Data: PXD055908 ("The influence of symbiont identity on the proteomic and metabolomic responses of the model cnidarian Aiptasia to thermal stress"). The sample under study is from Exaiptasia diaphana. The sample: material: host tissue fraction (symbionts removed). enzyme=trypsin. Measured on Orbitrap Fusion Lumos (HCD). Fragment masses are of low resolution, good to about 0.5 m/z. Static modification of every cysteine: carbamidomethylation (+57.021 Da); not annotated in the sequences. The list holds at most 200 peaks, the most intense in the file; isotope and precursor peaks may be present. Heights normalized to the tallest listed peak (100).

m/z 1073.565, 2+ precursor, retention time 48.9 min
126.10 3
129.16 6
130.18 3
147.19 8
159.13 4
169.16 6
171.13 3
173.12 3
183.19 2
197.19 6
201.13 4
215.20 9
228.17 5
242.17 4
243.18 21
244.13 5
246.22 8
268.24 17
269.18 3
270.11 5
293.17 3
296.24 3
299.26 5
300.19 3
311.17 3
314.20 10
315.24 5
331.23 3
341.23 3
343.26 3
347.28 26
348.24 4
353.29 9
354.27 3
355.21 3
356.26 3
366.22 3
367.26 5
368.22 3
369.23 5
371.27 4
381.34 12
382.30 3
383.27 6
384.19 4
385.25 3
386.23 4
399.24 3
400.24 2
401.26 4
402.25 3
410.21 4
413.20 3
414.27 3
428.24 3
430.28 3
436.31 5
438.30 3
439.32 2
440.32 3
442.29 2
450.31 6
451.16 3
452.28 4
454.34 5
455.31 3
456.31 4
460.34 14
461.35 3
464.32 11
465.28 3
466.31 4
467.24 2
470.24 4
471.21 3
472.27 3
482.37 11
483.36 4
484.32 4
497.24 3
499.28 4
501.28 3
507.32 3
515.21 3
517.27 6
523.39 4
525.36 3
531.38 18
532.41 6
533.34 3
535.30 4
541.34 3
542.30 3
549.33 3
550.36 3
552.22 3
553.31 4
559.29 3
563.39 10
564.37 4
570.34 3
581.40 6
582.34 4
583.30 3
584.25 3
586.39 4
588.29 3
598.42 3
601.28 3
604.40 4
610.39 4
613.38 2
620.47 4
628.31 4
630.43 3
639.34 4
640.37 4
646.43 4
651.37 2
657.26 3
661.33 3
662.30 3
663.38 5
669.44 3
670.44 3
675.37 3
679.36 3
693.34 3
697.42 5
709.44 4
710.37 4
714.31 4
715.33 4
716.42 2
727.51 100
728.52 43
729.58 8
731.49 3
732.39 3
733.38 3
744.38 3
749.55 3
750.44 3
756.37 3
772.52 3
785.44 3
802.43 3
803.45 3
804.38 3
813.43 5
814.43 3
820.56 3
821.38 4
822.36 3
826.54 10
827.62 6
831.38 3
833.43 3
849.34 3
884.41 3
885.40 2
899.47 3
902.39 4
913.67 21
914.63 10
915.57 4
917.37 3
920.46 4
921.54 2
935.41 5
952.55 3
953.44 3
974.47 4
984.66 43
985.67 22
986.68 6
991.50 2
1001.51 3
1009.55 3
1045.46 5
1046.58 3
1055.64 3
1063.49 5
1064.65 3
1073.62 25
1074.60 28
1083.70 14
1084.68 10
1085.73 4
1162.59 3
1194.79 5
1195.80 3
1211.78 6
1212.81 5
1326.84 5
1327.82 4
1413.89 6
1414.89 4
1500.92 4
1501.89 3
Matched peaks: y1-H2O = 129.16 | y1 = 147.19 | a2 = 215.20 | b2 = 243.18 | y2 = 246.22 | b3-H2O = 296.24 | b3 = 314.20 | y3 = 347.28 | b4-H2O = 383.27 | b4 = 401.26 | y4-H2O = 442.29 | y4 = 460.34 | y4 M+1 = 461.35 | b5-H2O = 484.32 | y5 = 531.38 | y5 M+1 = 532.41 | b6-H2O = 541.34 | b6 = 559.29 | b7-H2O = 628.31 | y6 = 630.43 | b7 = 646.43 | b8-H2O = 715.33 | b8-H2O M+1 = 716.42 | y7 = 727.51 | y7 M+1 = 728.52 | b8 = 733.38 | b9-H2O = 802.43 | y8 = 826.54 | y8 M+1 = 827.62 | y9 = 913.67 | y9 M+1 = 914.63 | b10 = 935.41 | y10 = 984.66 | y10 M+1 = 985.67 | b11-H2O = 1045.46 | b11-H2O M+1 = 1046.58 | b11 = 1063.49 | y11 = 1083.70 | y11 M+1 = 1084.68 | b12 = 1162.59 | y12-NH3 = 1194.79 | y12-NH3 M+1 = 1195.80 | y12 = 1211.78 | y12 M+1 = 1212.81 | y13 = 1326.84 | y13 M+1 = 1327.82 | y14 = 1413.89 | y14 M+1 = 1414.89 | y15 = 1500.92 | y15 M+1 = 1501.89
Proposed peptides:
* IEASTGSSSDQVASVPVAITVK - 0.99
Intensity explained: 46%; Bond coverage: 19 of 21; Source protein: Uncharacterized protein (A0A913X7I8); Position in protein: 751-772; Taxon: Exaiptasia diaphana; Residues whose order the peaks leave open: I1-E2, T5-G6